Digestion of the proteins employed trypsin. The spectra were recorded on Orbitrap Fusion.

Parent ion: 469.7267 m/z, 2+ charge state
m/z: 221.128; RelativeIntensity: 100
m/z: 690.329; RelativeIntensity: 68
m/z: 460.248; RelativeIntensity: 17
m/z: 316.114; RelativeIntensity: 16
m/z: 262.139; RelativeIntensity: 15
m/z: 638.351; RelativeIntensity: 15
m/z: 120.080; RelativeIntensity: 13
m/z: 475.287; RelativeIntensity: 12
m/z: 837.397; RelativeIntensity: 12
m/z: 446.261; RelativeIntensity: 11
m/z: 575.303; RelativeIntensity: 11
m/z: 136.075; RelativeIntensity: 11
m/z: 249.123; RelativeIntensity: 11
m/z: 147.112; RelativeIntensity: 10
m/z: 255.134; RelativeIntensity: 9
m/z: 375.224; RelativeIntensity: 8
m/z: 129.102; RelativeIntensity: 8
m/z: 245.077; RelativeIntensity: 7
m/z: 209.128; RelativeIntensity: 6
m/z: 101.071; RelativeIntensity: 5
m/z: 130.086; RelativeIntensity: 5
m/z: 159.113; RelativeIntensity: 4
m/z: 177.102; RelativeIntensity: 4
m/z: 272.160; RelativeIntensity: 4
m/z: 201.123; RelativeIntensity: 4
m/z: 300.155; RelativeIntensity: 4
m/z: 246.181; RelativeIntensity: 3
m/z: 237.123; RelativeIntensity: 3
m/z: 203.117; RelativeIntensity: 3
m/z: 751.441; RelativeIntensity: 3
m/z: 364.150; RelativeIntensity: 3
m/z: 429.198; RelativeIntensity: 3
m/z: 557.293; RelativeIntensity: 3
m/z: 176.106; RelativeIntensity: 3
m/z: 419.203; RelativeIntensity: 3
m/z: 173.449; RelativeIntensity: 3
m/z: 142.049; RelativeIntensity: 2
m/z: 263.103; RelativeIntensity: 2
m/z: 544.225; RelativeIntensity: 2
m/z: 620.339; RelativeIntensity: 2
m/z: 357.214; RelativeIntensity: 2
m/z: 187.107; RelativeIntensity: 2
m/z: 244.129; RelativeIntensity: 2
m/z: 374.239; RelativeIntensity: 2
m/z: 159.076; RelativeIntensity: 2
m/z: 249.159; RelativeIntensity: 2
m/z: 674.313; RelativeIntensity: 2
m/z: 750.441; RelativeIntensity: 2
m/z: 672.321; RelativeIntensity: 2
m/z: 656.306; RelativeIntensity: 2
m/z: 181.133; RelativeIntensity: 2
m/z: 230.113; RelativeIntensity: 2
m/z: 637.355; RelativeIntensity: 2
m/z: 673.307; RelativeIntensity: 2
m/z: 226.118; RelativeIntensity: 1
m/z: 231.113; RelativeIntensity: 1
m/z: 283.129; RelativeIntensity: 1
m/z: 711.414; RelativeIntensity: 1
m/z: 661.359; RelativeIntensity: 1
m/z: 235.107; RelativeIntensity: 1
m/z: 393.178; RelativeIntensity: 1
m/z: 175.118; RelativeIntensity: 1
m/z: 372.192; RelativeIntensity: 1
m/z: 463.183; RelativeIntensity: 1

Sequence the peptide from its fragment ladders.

The 2+ precursor ion, m/z 469.7267, has neutral mass 937.439 Da.

y series from the C-terminal end, starting value H2O + H+ (19.018):
y1 147.112: +128.094 = K
y2 262.139: +115.027 = D
y3 375.224: +113.085 = L/I
y4 446.261: +71.037 = A
y5 575.303: +129.042 = E
y6 690.329: +115.026 = D
y7 837.397: +147.068 = F
Last y ion to MH+: 101.05 = T

b series, N-terminal residue first, counted from a proton (1.007):
b2 249.123: +248.116 = a gap consistent with F + T
b3 364.150: +115.027 = D

We match the spectrum to TFDEALDK, calculated mass 937.439 Da. The ladders do not distinguish L from I.

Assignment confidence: almost certain, 99%
Marked peaks: y1 = 147.11, y2 = 262.14, y3 = 375.22, y4 = 446.26, y5 = 575.30, y6 = 690.33, y7 = 837.40, y7 2+ = 419.20, b2 = 249.12, b3 = 364.15, y1-H2O = 129.10, y1-NH3 = 130.09, y2-H2O = 244.13, y3-H2O = 357.21, y5-H2O = 557.29, y6-H2O = 672.32, y6-NH3 = 673.31, b2-H2O = 231.11, a2 = 221.13, int. FD-CO = 235.11, int. DE = 245.08, int. FD = 263.10, int. ALD = 300.16, int. DEA = 316.11, int. DEAL = 429.20, int. FDEA = 463.18, Imm-F = 120.08